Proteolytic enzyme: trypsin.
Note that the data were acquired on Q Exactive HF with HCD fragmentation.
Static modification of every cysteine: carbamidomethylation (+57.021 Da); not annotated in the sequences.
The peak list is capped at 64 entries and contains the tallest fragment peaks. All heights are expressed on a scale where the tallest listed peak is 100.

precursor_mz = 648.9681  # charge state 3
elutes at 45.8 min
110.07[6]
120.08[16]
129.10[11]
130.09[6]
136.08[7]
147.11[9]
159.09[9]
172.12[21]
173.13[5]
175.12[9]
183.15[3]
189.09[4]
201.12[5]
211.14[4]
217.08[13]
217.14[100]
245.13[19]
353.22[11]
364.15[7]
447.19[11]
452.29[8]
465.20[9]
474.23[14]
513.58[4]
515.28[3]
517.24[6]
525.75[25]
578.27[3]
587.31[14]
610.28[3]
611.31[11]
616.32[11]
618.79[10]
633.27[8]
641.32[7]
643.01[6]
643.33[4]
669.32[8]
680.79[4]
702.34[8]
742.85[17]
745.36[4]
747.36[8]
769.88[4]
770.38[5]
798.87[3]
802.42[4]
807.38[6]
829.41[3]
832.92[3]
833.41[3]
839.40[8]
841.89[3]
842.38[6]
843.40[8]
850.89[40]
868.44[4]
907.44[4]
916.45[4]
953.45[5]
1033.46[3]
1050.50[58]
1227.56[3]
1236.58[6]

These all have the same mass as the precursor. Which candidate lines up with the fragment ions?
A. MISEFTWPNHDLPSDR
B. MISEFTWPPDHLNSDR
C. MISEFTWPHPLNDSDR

A; MISEFTWPNHDLPSDR. Ion types: b and y; matched: 16 for A, 12 for B and 12 for C.

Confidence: secure
Identified fragments:
| m/z | ion |
|---|---|
| 110.07 | immonium H |
| 120.08 | immonium F |
| 159.09 | immonium W |
| 173.13 | int(IS-CO) |
| 175.12 | y1 |
| 183.15 | int(LP-CO) |
| 189.09 | int(SE-CO) |
| 201.12 | int(IS) |
| 211.14 | int(LP) |
| 217.08 | int(SE) |
| 217.14 | a2 |
| 245.13 | b2 |
| 364.15 | int(SEF) |
| 465.20 | int(SEFT) |
| 474.23 | y4 |
| 517.24 | y9-NH3²⁺ |
| 525.75 | y9²⁺ |
| 587.31 | y5 |
| 610.28 | y10-NH3²⁺ |
| 618.79 | y10²⁺ |
| 669.32 | y11²⁺ |
| 702.34 | y6 |
| 742.85 | y12²⁺ |
| 798.87 | y13-NH3²⁺ |
| 807.38 | y13²⁺ |
| 839.40 | y7 |
| 841.89 | y14-H2O²⁺ |
| 842.38 | y14-NH3²⁺ |
| 850.89 | y14²⁺ |
| 907.44 | y15²⁺ |
| 953.45 | y8 |
| 1033.46 | y9-NH3 |
| 1050.50 | y9 |
| 1236.58 | y10 |